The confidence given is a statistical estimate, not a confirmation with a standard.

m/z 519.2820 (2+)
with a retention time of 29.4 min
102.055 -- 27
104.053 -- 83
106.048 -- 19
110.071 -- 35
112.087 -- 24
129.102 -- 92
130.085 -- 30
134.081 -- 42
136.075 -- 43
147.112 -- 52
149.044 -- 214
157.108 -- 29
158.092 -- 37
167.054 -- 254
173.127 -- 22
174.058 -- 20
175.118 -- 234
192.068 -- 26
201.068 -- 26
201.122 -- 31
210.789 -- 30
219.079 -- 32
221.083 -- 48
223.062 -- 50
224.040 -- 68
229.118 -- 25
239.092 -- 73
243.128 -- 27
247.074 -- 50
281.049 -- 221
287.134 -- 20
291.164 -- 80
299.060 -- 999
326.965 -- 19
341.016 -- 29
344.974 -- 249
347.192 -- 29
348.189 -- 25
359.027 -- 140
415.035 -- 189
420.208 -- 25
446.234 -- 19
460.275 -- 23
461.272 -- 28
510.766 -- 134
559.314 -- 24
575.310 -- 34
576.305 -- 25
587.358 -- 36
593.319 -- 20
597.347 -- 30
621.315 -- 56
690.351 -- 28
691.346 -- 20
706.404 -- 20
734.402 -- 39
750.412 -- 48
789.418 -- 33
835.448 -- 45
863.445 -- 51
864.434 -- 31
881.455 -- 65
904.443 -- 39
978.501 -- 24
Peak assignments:
- 175.12: y1
- 587.36: y5
- 750.41: y6
- 881.46: y7
- 621.32: b5
- 734.40: b6
- 863.45: b7
- 157.11: y1-H2O
- 158.09: y1-NH3
- 287.13: y2-NH3
- 864.43: y7-NH3
- 593.32: a5
- 706.40: a6
- 835.45: a7
- 510.77: parent-NH3++
- 102.06: Imm-E
- 104.05: Imm-M
- 112.09: Imm-R-NH3
- 136.08: Imm-Y
Candidate peptides:
1) RMYGILER (99%)
Modified residues: none
Formula: C45H76N14O12S
Theoretical neutral mass: 1036.5488 Da
Precursor mass error: +0.6 ppm
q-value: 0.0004
Neutral mass: 1036.549 Da
Residues the ladder does not order: G4-I5

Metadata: The proteins had been digested by trypsin. Spectrometer: Q Exactive HF.